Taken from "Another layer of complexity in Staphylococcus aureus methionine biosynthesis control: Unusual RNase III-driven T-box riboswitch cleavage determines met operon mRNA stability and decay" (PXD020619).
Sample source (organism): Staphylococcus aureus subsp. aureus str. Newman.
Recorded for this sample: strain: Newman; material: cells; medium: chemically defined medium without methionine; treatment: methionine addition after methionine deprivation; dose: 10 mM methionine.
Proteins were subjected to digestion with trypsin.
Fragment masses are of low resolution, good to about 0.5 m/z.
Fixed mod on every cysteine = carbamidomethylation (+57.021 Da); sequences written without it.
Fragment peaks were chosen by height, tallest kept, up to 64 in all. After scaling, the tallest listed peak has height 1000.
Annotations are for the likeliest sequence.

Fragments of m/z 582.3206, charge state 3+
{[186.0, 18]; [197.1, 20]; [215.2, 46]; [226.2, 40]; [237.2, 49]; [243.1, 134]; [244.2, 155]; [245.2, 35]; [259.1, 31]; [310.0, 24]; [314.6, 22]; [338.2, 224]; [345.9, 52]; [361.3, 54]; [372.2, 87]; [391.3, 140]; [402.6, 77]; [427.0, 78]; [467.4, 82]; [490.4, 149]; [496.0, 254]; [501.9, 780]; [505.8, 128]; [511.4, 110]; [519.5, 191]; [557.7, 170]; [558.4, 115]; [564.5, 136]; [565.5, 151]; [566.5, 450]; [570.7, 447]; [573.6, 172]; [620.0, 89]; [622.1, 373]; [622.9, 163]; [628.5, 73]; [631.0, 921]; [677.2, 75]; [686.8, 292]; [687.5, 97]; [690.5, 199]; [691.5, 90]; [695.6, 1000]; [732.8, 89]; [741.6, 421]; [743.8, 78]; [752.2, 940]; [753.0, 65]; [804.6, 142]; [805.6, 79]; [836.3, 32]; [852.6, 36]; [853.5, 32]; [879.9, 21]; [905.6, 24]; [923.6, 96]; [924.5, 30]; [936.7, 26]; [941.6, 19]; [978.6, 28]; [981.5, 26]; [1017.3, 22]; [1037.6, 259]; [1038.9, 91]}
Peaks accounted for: 244.2 = y2 +PK | 391.3 = y3 +F | 490.4 = y4 +V | 690.5 = y6 +IS | 345.9 = y6^2 | 804.6 = y7 +N | 566.5 = y10^2 +QKA | 631.0 = y11^2 +E | 695.6 = y12^2 +E | 752.2 = y13^2 +L | 501.9 = y13^3 | 243.1 = b2 +EI | 941.6 = b8 | 628.5 = b11^2 +NIS | 622.1 = y11-H2O^2 | 338.2 = b3-H2O | 467.4 = b4-H2O | 852.6 = b7-H2O | 427.0 = b7-H2O^2 | 923.6 = b8-H2O | 1037.6 = b9-H2O | 519.5 = b9-H2O^2 | 215.2 = a2 | 691.5 = y6 iso1 | 805.6 = y7 iso1
Best match: EILEEQKANISVFPK [0.99]
Modifications: none
Chemical formula: C79H129N19O25
Matched intensity: 64%
Backbone bonds with an ion: 9 of 14
Protein match: Pyruvate kinase (pyk, Q99TG5)
Protein's organism: Staphylococcus aureus
Measured neutral mass: 1743.940 Da
Residues the ladder does not order: E1-I2, Q6-A8, I10-S11, P14-K15